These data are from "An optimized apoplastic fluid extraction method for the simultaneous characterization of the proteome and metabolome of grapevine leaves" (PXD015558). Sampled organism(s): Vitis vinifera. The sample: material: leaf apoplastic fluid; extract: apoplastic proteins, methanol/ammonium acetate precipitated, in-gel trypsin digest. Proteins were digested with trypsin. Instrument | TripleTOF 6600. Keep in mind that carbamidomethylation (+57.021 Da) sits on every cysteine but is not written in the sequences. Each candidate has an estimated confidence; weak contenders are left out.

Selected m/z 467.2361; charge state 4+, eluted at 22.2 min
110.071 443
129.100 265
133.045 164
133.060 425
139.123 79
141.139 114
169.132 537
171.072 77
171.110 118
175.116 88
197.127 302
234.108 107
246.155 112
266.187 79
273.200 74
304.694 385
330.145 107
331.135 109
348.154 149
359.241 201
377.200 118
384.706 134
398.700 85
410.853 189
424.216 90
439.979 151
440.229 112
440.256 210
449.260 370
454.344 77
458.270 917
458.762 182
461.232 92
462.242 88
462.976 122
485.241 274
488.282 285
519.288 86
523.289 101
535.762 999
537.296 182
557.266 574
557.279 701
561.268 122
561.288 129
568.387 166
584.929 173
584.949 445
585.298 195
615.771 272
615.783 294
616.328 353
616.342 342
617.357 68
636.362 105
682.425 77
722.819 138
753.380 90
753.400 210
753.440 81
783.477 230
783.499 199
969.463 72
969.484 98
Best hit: (+26)-LGPKDVCTSEHQELAR
Estimated confidence: favoured
Annotation: H immonium (110.071), C(cam) immonium (133.045), a2 (169.132), y1 (175.116), b2 (197.127), y2 (246.155), a3 (266.187), y3 (359.241), y6²⁺ (377.200), b7²⁺ (398.700), y10³⁺ (410.853), b8-H2O²⁺ (440.229), p-NH3⁴⁺ (462.976), y8²⁺ (485.241), y4 (488.282), b5-H2O (519.288), y9²⁺ (535.762), b5 (537.296), b10²⁺ (557.266), y10²⁺ (615.783), y5 (616.342), b6 (636.362), y12²⁺ (722.819), y6 (753.400), y8 (969.484)